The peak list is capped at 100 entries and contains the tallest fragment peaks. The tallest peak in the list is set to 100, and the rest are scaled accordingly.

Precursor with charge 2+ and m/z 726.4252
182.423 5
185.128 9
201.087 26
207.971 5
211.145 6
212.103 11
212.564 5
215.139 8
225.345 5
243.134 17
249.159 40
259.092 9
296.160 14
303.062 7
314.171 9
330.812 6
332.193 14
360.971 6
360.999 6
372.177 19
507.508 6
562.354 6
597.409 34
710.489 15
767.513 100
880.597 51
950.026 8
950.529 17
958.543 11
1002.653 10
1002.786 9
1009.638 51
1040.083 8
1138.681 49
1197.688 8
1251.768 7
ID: EALEEIGLPIVIR
ID confidence: 99%
Also possible: n/a
Modified residues: none
Formula: C66H114N16O20
Theoretical neutral mass: 1450.8395 Da
Mass error: -2.5 ppm
Share of listed intensity explained: 69%
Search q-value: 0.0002
Protein match: Carbamoyl-phosphate synthase, medium subunit (carB1, Q8KBW0)
Organism: Chlorobaculum tepidum
Precursor neutral mass: 1450.836 Da
Residues the ladder does not order: E1-A2, P9-R13
Explained peaks:
ion	m/z
y7	767.513
y8	880.597
y9	1009.638
y10	1138.681
y5	597.409
b2	201.087
internal LEE	372.177
internal LE	243.134
y6	710.489
b3-H2O	296.160
b3	314.171
internal AL	185.128
internal EE	259.092
internal LE-CO	215.139
y11	1251.768
internal LP	211.145

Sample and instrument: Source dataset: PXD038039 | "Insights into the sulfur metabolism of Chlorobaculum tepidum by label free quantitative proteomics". Biological source: Chlorobaculum tepidum TLS. Experimental condition: material: whole cell lysate; time: 40 hours post incubation. Cleaved with trypsin. Fragmentation technique: HCD.